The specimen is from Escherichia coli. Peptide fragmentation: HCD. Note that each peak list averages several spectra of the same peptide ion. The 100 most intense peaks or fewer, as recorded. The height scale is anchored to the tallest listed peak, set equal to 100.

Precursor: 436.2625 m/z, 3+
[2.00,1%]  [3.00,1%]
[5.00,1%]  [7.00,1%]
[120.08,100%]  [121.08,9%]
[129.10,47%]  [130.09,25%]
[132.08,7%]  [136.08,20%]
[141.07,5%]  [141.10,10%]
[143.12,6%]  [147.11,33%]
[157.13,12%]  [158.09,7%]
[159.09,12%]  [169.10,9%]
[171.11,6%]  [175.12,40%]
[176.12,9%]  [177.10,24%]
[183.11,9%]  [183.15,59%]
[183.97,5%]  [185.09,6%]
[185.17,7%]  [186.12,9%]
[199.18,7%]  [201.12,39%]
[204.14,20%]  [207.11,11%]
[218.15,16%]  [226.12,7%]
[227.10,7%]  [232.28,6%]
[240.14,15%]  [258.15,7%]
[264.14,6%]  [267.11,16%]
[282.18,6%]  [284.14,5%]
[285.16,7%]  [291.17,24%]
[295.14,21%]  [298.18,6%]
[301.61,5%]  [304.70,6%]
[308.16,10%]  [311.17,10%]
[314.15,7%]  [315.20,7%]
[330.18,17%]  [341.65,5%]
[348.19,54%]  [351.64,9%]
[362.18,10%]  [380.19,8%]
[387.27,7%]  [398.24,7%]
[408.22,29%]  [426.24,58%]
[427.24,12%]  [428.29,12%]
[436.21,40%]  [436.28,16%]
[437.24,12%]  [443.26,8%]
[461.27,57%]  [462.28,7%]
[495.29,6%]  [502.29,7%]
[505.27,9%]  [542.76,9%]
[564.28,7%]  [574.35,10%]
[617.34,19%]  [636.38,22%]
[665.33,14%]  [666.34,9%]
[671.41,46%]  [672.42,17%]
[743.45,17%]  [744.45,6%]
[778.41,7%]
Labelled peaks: 129.10 [y1-H2O], 130.09 [y1-NH3], 143.12 [internal IG-CO], 147.11 [y1], 171.11 [internal IG], 183.15 [a2], 185.09 [internal PS], 186.12 [y2-H2O], 204.14 [y2], 226.12 [internal QP], 240.14 [internal IGS-H2O], 258.15 [internal IGS], 291.17 [y3], 298.18 [b3], 330.18 [y4-H2O], 348.19 [y4], 398.24 [a4], 408.22 [b4-H2O], 426.24 [b4], 427.24 [b4 isotope], 443.26 [y5-H2O], 461.27 [y5], 462.28 [y5 isotope], 505.27 [b5-H2O], 574.35 [y6], 636.38 [b6], 671.41 [y7], 672.42 [y7 isotope]
Proposed peptide: LPSQPLPIIGSGK
Conf.: almost certain, 99%
Also possible: none found
Formula: C60H103N15O17 | Theoretical neutral mass: 1305.7656 Da | Explained intensity: 47% | Cleavages seen: 9 of 12 | Protein match: Oxidoreductase YdhF (ydhF, P76187) | Residues the ladder does not order: L1-S3, P5-L6